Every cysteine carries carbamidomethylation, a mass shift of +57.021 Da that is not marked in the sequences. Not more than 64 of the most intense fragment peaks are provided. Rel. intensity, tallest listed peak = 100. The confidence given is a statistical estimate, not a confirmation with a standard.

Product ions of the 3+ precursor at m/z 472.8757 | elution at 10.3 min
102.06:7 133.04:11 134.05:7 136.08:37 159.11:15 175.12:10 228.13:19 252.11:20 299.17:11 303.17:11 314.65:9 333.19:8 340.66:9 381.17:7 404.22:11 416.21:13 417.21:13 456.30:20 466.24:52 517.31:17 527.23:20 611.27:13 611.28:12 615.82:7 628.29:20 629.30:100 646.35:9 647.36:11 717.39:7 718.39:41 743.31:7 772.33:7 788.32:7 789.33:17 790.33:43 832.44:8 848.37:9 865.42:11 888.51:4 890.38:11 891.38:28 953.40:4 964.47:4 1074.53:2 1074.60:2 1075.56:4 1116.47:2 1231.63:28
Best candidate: HNFQTCYYQR, near certain
Modified residues: only the fixed ones
Chemical formula: C62H85N19O18S
Calculated mass: 1415.6041 Da
Precursor mass error: +0.8 ppm
Bond coverage: 7 of 9
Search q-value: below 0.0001
Observed mass: 1415.605 Da
Labelled peaks: 133.04 immonium C(cam), 136.08 immonium Y, 175.12 y1, 252.11 b2, 303.17 y2, 314.65 b5^2, 381.17 b3-H2O, 466.24 y3, 527.23 b4, 628.29 b5, 629.30 y4, 788.32 b6, 789.33 y5, 890.38 y6
Probable co-eluting peptide: LNAELASAR/2 at m/z 472.76, with 228.13 b2, 333.19 y3, 404.22 y4, 517.31 y5, 646.35 y6

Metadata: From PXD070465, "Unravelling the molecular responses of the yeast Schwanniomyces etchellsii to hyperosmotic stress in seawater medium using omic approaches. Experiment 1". Sample conditions: organism: Schwanniomyces etchellsii; strain: CECT 11406; material: yeast cells. The proteins underwent trypsin digestion. What were the spectra measured on? TripleTOF 6600+.